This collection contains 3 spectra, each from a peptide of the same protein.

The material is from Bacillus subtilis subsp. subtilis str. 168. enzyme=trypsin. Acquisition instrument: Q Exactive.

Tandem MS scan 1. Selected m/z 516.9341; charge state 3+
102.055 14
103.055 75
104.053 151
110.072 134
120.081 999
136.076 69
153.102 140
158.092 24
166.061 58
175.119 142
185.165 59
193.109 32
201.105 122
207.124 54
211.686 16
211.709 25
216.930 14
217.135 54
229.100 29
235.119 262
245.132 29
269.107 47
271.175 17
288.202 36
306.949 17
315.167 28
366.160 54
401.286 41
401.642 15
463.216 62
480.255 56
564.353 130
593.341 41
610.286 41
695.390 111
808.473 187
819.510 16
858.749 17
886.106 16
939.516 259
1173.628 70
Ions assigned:
- 175.119: y1
- 288.202: y2
- 401.286: y3
- 564.353: y4
- 695.390: y5
- 808.473: y6
- 939.516: y7
- 1173.628: y9
- 245.132: b2
- 610.286: b5
- 158.092: y1-NH3
- 271.175: y2-NH3
- 217.135: a2
- 201.105: int. PM-CO
- 207.124: int. PH-CO
- 229.100: int. PM
- 235.119: int. PH
- 269.107: int. HM
- 366.160: int. MPH
- 463.216: int. PMPH
- 104.053: imm M
- 110.072: imm H
- 120.081: imm F
- 136.076: imm Y
Candidate sequences: {"FPMPHMLMYLLR": 0.99}

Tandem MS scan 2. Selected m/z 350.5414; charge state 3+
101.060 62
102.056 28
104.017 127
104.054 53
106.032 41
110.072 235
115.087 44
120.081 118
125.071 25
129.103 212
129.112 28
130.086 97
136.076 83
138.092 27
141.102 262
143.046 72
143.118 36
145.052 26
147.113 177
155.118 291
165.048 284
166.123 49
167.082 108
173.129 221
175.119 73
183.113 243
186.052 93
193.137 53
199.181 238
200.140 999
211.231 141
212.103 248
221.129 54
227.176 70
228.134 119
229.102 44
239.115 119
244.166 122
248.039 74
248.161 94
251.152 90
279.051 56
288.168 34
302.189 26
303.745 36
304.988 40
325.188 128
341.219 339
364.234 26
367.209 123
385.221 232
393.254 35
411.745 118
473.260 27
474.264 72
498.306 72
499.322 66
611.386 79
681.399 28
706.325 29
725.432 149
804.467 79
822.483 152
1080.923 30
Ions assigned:
- 147.113: y1
- 248.161: y2
- 385.221: y3
- 498.306: y4
- 611.386: y5
- 725.432: y6
- 822.483: y7
- 411.745: y7²⁺
- 228.134: b2
- 325.188: b3
- 129.103: y1-H2O
- 130.086: y1-NH3
- 367.209: y3-H2O
- 804.467: y7-H2O
- 200.140: a2
- 341.219: int. NLI
- 364.234: int. LIH
- 110.072: imm H
Candidate sequences: {"NIPNLIHTK": 0.99}

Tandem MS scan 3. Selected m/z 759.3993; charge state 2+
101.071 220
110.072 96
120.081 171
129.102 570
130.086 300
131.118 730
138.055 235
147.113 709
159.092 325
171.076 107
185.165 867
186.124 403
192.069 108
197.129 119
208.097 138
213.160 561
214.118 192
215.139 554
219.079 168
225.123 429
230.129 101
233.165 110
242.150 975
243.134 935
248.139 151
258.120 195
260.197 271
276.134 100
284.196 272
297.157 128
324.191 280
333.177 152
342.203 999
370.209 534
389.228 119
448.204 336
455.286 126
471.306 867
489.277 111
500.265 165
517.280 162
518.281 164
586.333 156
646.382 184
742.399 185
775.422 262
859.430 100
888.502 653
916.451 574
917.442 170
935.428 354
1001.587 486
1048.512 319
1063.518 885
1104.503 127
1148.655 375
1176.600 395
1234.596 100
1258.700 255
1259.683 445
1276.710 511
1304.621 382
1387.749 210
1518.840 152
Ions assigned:
- 147.113: y1
- 471.306: y4
- 586.333: y5
- 859.430: y8
- 916.451: y9
- 1063.518: y10
- 1176.600: y11
- 243.134: b2
- 342.203: b3
- 455.286: b4
- 129.102: y1-H2O
- 130.086: y1-NH3
- 225.123: b2-H2O
- 324.191: b3-H2O
- 215.139: a2
- 120.081: imm F
Candidate sequences: {"EIVIFGSADDPARK": 0.99}

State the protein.
Uncharacterized protein YyaL (yyaL, P37512).

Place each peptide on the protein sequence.
FPMPHMLMYLLR (209-220), NIPNLIHTK (367-375), EIVIFGSADDPARK (605-618).

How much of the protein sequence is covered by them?
5% of the protein: 35 of 689 residues.